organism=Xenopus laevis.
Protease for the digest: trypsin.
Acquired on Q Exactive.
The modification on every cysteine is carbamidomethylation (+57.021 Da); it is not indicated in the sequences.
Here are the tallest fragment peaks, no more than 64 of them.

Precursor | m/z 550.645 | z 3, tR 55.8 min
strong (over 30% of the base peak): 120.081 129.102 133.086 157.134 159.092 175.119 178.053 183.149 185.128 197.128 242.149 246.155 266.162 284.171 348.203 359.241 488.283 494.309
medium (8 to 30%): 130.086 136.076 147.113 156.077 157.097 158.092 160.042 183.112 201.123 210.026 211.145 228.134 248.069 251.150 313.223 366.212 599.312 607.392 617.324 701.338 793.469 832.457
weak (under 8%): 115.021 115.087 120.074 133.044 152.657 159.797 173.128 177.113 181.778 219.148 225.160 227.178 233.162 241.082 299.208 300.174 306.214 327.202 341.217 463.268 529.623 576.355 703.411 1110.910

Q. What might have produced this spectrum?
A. LAGVVGLSCWLPLHK
Confidence in the match: 0.99

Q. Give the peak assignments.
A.
  147.113 y1
  284.171 y2
  494.309 y4
  607.392 y5
  793.469 y6
  185.128 b2
  242.149 b3
  341.217 b4
  129.102 y1-H2O
  130.086 y1-NH3
  266.162 y2-H2O
  157.134 a2
  313.223 a4
  228.134 internal AGV
  327.202 internal AGVV
  348.203 internal PLH
  133.044 C(cam) immonium
  159.092 W immonium

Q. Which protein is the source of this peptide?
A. palmitoyl-protein hydrolase (lypla2.S, Q7ZXQ6), residues 139 to 153; the same sequence is also encoded elsewhere (other genes: 1).

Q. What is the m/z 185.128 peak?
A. At m/z 185.128 the ion is b2, which denotes the first 2 residues (LA), charge 1+.

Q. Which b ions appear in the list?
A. b2, b3 and b4.

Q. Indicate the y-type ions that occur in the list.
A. y1, y2, y4, y5 and y6.